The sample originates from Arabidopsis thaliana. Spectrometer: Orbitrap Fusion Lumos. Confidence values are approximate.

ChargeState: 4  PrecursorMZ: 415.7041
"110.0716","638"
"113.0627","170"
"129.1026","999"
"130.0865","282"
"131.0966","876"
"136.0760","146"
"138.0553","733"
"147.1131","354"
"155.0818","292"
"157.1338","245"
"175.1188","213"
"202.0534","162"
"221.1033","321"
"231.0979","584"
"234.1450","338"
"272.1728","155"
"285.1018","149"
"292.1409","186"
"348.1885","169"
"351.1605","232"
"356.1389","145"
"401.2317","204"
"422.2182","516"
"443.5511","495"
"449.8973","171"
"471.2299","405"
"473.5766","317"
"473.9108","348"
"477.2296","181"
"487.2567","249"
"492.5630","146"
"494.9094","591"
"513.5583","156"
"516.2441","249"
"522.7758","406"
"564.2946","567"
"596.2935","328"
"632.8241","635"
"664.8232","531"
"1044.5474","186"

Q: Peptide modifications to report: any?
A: Yes, the peptide carries oxidation on M3 and oxidation on M5.

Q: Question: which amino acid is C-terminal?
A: K, lysine.

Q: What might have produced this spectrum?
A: IAM(ox)HM(ox)AGDRTPVNSK
P(correct): 0.99
Not ruled out: none found

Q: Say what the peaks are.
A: 110.0716: immonium H | 129.1026: y_1-H2O | 130.0865: y_1-NH3 | 147.1131: y_1 | 157.1338: a_2 | 234.1450: y_2 | 348.1885: y_3 | 356.1389: internal-AM(ox)H | 401.2317: y_7++ | 443.5511: y_12+++ | 487.2567: y_9++ | 492.5630: y_13+++ | 516.2441: y_14+++ | 522.7758: y_10++ | 564.2946: y_11-CH4SO++ | 596.2935: y_11++ | 632.8241: y_12-CH4SO++ | 664.8232: y_12++ | 1044.5474: y_10